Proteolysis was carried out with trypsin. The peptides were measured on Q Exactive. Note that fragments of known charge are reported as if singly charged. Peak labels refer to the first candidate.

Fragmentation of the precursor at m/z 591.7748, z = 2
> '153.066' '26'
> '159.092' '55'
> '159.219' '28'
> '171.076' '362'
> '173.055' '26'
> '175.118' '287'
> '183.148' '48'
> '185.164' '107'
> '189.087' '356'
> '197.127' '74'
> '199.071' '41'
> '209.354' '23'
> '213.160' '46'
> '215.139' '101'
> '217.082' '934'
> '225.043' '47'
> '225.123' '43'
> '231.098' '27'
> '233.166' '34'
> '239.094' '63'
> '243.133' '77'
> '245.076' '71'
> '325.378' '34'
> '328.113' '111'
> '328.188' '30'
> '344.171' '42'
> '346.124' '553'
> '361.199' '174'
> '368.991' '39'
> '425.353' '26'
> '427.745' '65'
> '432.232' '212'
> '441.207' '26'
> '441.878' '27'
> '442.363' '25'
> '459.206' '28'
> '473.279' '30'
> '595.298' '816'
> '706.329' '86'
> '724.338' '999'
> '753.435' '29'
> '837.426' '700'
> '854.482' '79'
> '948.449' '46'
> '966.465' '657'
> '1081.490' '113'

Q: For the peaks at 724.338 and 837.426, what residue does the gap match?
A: Peak-to-peak difference 113.088; matches leucine or isoleucine (L/I), residue mass 113.084.

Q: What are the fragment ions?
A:
y1 175.118
y2 361.199
y3 432.232
y4 595.298
y5 724.338
y6 837.426
y7 966.465
y8 1081.490
b2 217.082
b3 346.124
b4 459.206
y2-NH3 344.171
y5-H2O 706.329
y7-H2O 948.449
b2-H2O 199.071
b3-H2O 328.113
a2 189.087
EL-CO internal 215.139
EL-H2O internal 225.123
EL internal 243.133
DE internal 245.076
W immonium 159.092

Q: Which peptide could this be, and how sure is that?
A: TDELEYAWR (confidence 0.99)

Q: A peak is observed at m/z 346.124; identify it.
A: The ion b3 accounts for m/z 346.124: the first 3 residues (TDE), charge 1+.